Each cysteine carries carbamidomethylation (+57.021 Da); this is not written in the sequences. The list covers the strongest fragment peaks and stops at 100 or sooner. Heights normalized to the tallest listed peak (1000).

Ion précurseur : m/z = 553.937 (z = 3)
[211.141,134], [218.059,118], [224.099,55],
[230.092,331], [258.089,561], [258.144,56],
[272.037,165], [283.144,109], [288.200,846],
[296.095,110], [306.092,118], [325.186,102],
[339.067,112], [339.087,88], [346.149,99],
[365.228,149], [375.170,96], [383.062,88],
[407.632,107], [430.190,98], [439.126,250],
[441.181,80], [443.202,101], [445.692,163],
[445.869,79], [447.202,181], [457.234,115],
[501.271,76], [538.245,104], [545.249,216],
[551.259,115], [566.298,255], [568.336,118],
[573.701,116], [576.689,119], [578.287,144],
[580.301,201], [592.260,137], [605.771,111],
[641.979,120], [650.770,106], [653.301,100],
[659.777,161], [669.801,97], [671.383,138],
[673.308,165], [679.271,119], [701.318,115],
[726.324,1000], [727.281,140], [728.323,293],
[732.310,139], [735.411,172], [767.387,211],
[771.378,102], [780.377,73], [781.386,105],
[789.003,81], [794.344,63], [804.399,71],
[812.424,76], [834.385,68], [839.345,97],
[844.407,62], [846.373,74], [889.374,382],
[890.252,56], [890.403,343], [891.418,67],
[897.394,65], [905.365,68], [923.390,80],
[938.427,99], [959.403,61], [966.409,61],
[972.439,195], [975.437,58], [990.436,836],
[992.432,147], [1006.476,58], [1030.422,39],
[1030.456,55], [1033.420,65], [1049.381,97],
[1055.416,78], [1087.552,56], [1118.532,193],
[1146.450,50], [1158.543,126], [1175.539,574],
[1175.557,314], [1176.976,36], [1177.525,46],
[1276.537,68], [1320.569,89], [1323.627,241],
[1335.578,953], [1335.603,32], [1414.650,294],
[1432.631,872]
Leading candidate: KVPCGKTYCYDLR [almost certain]
Chemical formula: C72H114N20O21S2
Calculated mass: 1658.7909 Da
Explained intensity: 42%
Cleavages seen: 9 of 12
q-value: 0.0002
Protein match: Mitochondrial carrier homolog 2 (Mtch2, Q791V5)
Position in protein: 288-300
Taxon: Mus musculus
Ion assignments:
288.200	y2
566.298	y4
726.324	y5
889.374	y6
990.436	y7
1118.532	y8
1175.557	y9
1335.578	y10
445.869	y10^3
1432.631	y11
972.439	y7-H2O
551.259	y8-NH3^2
1158.543	y9-NH3
659.777	y10-NH3^2
1414.650	y11-H2O
211.141	b2-NH3
439.126	int. CYD
447.202	int. CGKT

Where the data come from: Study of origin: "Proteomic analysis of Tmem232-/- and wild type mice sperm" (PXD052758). Material from Mus musculus was analysed. Sample details: material: sperm from caudal epididymis; time: 8 weeks old; multiplexed genotypes: Tmem232 knockout and wild type. Digest: trypsin. Mass spectrometer: timsTOF Pro. The software merged each recognised isotope cluster into one peak at charge 1.